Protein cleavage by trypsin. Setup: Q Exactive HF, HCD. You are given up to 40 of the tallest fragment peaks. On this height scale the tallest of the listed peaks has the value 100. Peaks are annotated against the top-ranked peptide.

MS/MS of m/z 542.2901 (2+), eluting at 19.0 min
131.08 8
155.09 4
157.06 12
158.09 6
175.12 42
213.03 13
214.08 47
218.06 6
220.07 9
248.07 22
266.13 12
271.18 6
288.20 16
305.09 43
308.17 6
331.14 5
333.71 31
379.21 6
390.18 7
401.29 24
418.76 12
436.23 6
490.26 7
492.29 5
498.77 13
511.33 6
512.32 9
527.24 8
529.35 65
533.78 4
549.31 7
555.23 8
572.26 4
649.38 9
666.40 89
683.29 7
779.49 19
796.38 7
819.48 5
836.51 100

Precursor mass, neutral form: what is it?
From (m/z − 1.00728) × 2 we get 1082.566 Da.

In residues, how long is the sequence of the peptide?
9 residues long.

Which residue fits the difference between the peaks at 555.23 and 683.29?
They sit 128.06 apart, and that matches glutamine (Q) (residue mass 128.06).

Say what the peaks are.
y1-17 = 158.09, y1 = 175.12, int(C[Carbamidomethyl]G) = 218.06, a2 = 220.07, b2 = 248.07, int(HQ) = 266.13, y2-17 = 271.18, y2 = 288.20, b3 = 305.09, int(GLH) = 308.17, int(C[Carbamidomethyl]GL) = 331.14, y5^2+ = 333.71, int(LHQ) = 379.21, b7-17^2+ = 390.18, y3 = 401.29, y7^2+ = 418.76, int(GLHQ) = 436.23, y8-17^2+ = 490.26, int(LHQL) = 492.29, y8^2+ = 498.77, y4-18 = 511.33, y4-17 = 512.32, a5 = 527.24, y4 = 529.35, precursor-17^2+ = 533.78, b5 = 555.23, y5-17 = 649.38, y5 = 666.40, b6 = 683.29, y6 = 779.49, b7 = 796.38, y7-17 = 819.48, y7 = 836.51

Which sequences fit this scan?
SC[Carbamidomethyl]GLHQLLR [almost certain, 99%]

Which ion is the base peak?
Ion y7 is the peak at m/z 836.51: the last 7 residues (GLHQLLR), charge 1+.